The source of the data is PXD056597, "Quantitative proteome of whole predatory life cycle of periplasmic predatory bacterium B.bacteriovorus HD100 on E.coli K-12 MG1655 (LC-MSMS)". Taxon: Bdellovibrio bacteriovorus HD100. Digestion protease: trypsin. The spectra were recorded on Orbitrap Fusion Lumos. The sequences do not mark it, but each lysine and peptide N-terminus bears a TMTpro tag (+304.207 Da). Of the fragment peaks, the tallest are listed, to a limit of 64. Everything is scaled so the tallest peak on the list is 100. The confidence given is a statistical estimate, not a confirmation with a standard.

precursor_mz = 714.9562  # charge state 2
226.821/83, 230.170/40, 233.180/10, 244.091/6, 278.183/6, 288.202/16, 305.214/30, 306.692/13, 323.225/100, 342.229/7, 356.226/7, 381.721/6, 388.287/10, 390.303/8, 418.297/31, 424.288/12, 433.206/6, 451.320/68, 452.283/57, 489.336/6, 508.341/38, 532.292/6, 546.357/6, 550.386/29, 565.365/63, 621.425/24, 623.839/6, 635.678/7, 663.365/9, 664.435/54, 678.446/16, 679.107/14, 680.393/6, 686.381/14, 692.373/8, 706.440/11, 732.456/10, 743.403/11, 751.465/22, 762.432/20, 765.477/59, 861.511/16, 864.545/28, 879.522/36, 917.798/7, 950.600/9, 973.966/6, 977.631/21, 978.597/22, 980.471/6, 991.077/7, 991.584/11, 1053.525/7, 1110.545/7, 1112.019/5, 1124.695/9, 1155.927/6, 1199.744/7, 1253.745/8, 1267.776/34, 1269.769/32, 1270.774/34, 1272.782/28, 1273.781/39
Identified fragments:
451.320 y1 +K
550.386 y2 +V
678.446 y3 +Q
765.477 y4 +S
864.545 y5 +V
977.631 y6 +L
452.283 b1 +F
565.365 b2 +L
664.435 b3 +V
751.465 b4 +S
879.522 b5 +Q
978.597 b6 +V
861.511 b5-H2O
424.288 a1
950.600 a6
706.440 prec-NH3++
305.214 intact tag
Matches:
- FLVSQVK | 0.99
Mods: only the fixed ones | Calculated monoisotopic mass: 1427.8997 Da | Mass error: -1.3 ppm | Share of listed intensity explained: 41% | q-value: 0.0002